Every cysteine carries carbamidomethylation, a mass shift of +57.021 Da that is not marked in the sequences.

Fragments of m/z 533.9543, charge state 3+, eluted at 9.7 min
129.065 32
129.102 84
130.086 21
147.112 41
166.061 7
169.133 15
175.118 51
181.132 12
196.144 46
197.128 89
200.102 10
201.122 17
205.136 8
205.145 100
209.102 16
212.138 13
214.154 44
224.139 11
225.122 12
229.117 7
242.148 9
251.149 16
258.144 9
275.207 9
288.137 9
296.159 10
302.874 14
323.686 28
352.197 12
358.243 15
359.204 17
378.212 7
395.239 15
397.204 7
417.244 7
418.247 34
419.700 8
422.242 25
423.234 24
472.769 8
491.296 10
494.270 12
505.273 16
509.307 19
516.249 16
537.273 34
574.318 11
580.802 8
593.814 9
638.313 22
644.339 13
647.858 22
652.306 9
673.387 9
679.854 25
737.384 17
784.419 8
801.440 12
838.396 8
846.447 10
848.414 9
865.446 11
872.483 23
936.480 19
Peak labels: 147.112 y(1) +K, 275.207 y(2) +K, 422.242 y(3) +M[Oxidation], 537.273 y(4) +D, 638.313 y(5) +T, 737.384 y(6) +V, 865.446 y(7) +Q, 936.480 y(8) +A, 593.814 y(10)^2 +LH, 644.339 y(11)^2 +T, 679.854 y(12)^2 +A, 242.148 b(2) +QI, 129.102 y(1)-H2O, 130.086 y(1)-NH3, 358.243 y(3)-CH4SO, 574.318 y(5)-CH4SO, 673.387 y(6)-CH4SO, 801.440 y(7)-CH4SO, 848.414 y(7)-NH3, 872.483 y(8)-CH4SO, 647.858 y(12)-CH4SO^2, 224.139 b(2)-H2O, 225.122 b(2)-NH3, 296.159 b(3)-NH3, 397.204 b(4)-NH3, 509.307 b(5)-H2O, 323.686 b(6)-H2O^2, 359.204 b(7)-H2O^2, 846.447 b(8)-NH3, 423.234 b(8)-H2O^2, 472.769 b(9)-H2O^2, 580.802 b(11)-H2O^2, 214.154 a(2), 352.197 internal TLH
ID: QIATLHAQVTDM[Oxidation]KK - confident, 99%
PTMs: oxidation on M12
Calculated mass: 1598.8450 Da
Share of listed intensity explained: 51%
Cleavages seen: 11 of 13
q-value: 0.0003
Neutral mass: 1598.841 Da
Stretches of unproven order: Q1-I2, L5-H6

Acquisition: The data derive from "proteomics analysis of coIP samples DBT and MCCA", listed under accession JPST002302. Derived from Mus musculus. The sample: treatment: anti-DBT antibody pull-down. The protein sample was treated with trypsin for digestion. MS instrument: Q Exactive | fragmentation: HCD.